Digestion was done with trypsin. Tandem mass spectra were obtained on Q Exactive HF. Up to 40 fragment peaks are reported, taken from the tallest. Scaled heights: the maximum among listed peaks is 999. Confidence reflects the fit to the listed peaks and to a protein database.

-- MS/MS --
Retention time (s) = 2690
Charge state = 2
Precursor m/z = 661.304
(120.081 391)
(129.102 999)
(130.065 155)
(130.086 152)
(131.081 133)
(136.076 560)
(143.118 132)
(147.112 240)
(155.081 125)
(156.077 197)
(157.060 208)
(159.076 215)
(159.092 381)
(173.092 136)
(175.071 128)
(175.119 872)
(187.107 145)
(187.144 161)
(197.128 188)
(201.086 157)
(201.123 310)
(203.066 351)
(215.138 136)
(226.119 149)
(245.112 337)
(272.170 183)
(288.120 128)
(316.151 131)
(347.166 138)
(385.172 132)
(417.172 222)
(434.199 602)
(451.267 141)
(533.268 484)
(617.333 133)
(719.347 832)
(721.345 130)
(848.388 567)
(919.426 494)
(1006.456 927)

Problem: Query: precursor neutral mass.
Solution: 1320.593 Da, i.e. (m/z − 1.00728) × 2.

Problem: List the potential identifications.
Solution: SDISAEWVSGDR
Confidence in the match: near certain, 99%
Alternatives: none close

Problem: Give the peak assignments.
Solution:
175.119,y1
347.166,y3
434.199,y4
533.268,y5
719.347,y6
848.388,y7
919.426,y8
1006.456,y9
203.066,b2
316.151,b3
417.172,y4-NH3
385.172,b4-H2O
175.071,a2
131.081,internal SA-CO
159.076,internal SA
173.092,internal AE-CO
187.107,internal VS
201.086,internal AE
201.123,internal IS
288.120,internal SAE
159.092,imm(W)

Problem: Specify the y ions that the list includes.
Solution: y1, y3, y4, y5, y6, y7, y8 and y9.

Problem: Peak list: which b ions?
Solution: b2 and b3.

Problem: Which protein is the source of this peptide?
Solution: Glutaminase GtaA (IFM46972_02051, A0A8H3NDF8, Aspergillus udagawae), residues 158 to 169 (other genes whose proteins hold it: 5).

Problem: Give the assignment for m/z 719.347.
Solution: At m/z 719.347: y6, corresponding to the last 6 residues (WVSGDR), charge 1+.